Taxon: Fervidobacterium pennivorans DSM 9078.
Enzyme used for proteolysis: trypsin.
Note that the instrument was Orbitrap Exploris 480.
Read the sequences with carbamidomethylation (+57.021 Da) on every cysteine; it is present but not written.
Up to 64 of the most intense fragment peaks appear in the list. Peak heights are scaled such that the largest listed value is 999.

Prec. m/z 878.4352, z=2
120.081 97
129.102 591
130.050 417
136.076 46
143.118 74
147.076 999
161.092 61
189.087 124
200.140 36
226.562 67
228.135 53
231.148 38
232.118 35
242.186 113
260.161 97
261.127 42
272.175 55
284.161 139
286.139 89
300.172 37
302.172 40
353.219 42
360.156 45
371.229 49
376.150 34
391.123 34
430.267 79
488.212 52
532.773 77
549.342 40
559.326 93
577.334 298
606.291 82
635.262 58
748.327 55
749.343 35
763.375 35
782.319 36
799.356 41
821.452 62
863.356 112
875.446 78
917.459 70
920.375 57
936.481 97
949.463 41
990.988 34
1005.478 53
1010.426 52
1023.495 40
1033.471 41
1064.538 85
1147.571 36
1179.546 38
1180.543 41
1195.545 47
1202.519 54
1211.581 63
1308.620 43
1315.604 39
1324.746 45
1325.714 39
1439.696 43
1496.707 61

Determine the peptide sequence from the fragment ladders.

The precursor, m/z 878.4352 with charge state 2+, has neutral mass 1754.856 Da.

y ladder (C-terminus first), start = water + proton (19.018):
y1 147.076: +128.058 = Q
y2 260.161: +113.085 = L/I
y(n) 1179.546: +919.385 = an unassigned stretch
What is left from the last y ion to MH+: 576.32 = an unassigned stretch

b ions read from the N-terminal end; the starting point is a proton (1.007):
b2 189.087: +188.080 = a gap that could be G + M, or S + T
b3 302.172: +113.085 = L/I
b4 430.267: +128.095 = K
b5 577.334: +147.067 = F
b7 821.452: +244.118 = a gap that could be F + P, or L/I + M
b8 936.481: +115.029 = D
b9 1064.538: +128.057 = Q
b10 1211.581: +147.043 = M(+15.99)
b12 1439.696: +228.115 = a gap that could be D + L/I, or E + V
b13 1496.707: +57.011 = G
Subtracting water and the last b ion from MH+: 241.15 = a gap that could be L/I + Q

Result: {188.080}LKF{244.118}DQM[+15.9949]{228.115}GLQ, incomplete where a mass is shown. Any L could be I.

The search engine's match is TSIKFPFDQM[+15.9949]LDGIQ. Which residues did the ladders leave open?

TS accounts for the 188.080 gap (calc. 188.080).
PF accounts for the 244.118 gap (calc. 244.121).
LD accounts for the 228.115 gap (calc. 228.111).
The peptide's calculated mass is 1754.855 Da.

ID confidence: secure
Annotation:
  120.081 imm. F
  130.050 y1-NH3+
  147.076 y1+
  161.092 a2+
  189.087 b2+
  242.186 int. IK
  260.161 y2+
  261.127 int. M[+15.9949]L
  284.161 b3-H2O+
  286.139 int. LDG
  302.172 b3+
  360.156 int. PFD
  430.267 b4+
  488.212 int. PFDQ
  532.773 b9++
  549.342 a5+
  559.326 b5-H2O+
  577.334 b5+
  606.291 b10++
  821.452 b7+
  936.481 b8+
  1064.538 b9+
  1147.571 b10-CH4SO+
  1179.546 y10+
  1180.543 y10+ 13C
  1211.581 b10+
  1439.696 b12+
  1496.707 b13+